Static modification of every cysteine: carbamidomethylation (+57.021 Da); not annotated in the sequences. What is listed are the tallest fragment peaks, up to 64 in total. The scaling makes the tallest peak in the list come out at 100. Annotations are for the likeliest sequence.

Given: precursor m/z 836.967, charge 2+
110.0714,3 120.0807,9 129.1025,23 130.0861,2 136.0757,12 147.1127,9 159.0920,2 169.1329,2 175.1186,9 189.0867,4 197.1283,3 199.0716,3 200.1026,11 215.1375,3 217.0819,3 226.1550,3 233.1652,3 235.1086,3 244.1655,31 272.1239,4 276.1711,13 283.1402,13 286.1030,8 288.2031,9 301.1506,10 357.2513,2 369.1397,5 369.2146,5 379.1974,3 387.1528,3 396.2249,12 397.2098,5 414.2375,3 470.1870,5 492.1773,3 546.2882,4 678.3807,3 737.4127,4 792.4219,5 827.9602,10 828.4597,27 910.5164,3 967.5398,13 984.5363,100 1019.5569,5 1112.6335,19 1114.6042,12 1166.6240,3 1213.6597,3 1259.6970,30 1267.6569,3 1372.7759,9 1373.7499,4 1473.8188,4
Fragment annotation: 120.0807 [imm. F] | 169.1329 [internal PV-CO] | 175.1186 [y(1)] | 197.1283 [internal PV] | 200.1026 [b(2)] | 215.1375 [internal TI] | 226.1550 [internal KP] | 276.1711 [internal FK] | 283.1402 [b(3)-H2O] | 288.2031 [y(2)] | 301.1506 [b(3)] | 396.2249 [b(4)-H2O] | 397.2098 [b(4)-NH3] | 414.2375 [b(4)] | 546.2882 [y(4)] | 678.3807 [y(11)-NH3++] | 737.4127 [y(12)++] | 827.9602 [prec-H2O++] | 828.4597 [prec-NH3++] | 984.5363 [y(8)] | 1112.6335 [y(9)] | 1259.6970 [y(10)] | 1372.7759 [y(11)] | 1473.8188 [y(12)]
Proposed sequence: QATIFKPVLEEELR
Est. probability: 0.99
Modified residues: none | Calculated mass: 1671.9196 Da | Bonds covered: 8 of 13 | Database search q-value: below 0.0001 | Protein: glycerol kinase (LOC101259139, A0A3Q7FRX8) | Residues: 487-500 | Species: Solanum lycopersicum | Observed mass: 1671.919 Da | Order not fixed by the main ion series: Q1-A2, P7-E10
Probable second peptide in the scan: DTSTTFNINGYTIPK, charge 2, m/z 836.42; its peaks: 147.1127 [y(1)] | 217.0819 [b(2)] | 244.1655 [y(2)] | 357.2513 [y(3)] | 792.4219 [y(7)] | 1019.5569 [y(9)] | 1166.6240 [y(10)]

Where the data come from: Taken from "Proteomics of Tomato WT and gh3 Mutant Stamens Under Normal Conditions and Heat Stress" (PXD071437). This one is from Solanum lycopersicum. Proteomes of tomato Micro-Tom wild type and gh3 mutant stamens are compared. Stamens from 10 mm buds were sampled under normal conditions and after 5 days of heat stress. The design tests genotype and heat effects. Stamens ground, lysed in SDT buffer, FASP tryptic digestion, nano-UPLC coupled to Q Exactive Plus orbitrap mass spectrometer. Sample conditions: strain: Micro-Tom; material: stamens from 10 mm floral buds. Protease: trypsin.